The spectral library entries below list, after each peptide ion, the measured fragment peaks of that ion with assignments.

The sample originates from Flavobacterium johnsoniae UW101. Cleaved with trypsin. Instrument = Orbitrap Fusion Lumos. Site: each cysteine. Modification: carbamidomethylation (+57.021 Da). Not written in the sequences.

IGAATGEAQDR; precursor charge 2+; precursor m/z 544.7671
(975.444,76) y(10)
(957.433,8) y(10)-H2O
(918.423,23) y(9)
(900.415,2) y(9)-H2O
(861.439,2)
(847.386,50) y(8)
(829.376,6) y(8)-H2O
(776.349,100) y(7)
(759.327,2) y(7)-NH3
(758.339,4) y(7)-H2O
(757.405,2)
(732.327,1)
(675.303,84) y(6)
(658.277,2) y(6)-NH3
(618.281,14) y(5)
(535.763,6) precursor-H2O²⁺
(526.758,2)
(505.235,3)
(489.240,29) y(4)
(488.244,2)
(487.213,2)
(479.221,10) y(10)-H2O²⁺
(472.214,2) y(4)-NH3
(470.215,2)
(469.201,2)
(453.244,2) b(6)-H2O
(450.711,8) y(9)-H2O²⁺
(418.203,6) y(3)
(415.192,11) y(8)-H2O²⁺
(414.232,1) b(5)
(396.223,5) b(5)-H2O
(388.679,7) y(7)²⁺
(379.674,5) y(7)-H2O²⁺
(369.212,2)
(368.229,3)
(343.196,1)
(340.160,1)
(325.186,3)
(313.186,7) b(4)
(301.150,5) int. GAAT
(298.175,2)
(290.145,4) y(2)
(288.119,1) int. TGE
(285.191,12) a(4)
(283.139,10)
(273.118,1) y(2)-NH3
(268.164,4)
(256.128,2)
(244.128,2) int. AAT
(242.149,45) b(3)
(225.097,1)
(200.102,8) int. AQ
(197.128,9)
(175.118,17) y(1)
(173.091,3) int. AT
(172.107,2) int. AQ-CO
(171.112,48) b(2)
(159.075,1) int. TG
(155.081,3) int. AT-H2O
(145.096,1) int. AT-CO
(143.117,4) a(2)
(143.081,2) int. AA
(129.065,3) int. GA
(115.086,3) int. AA-CO
How sure: confident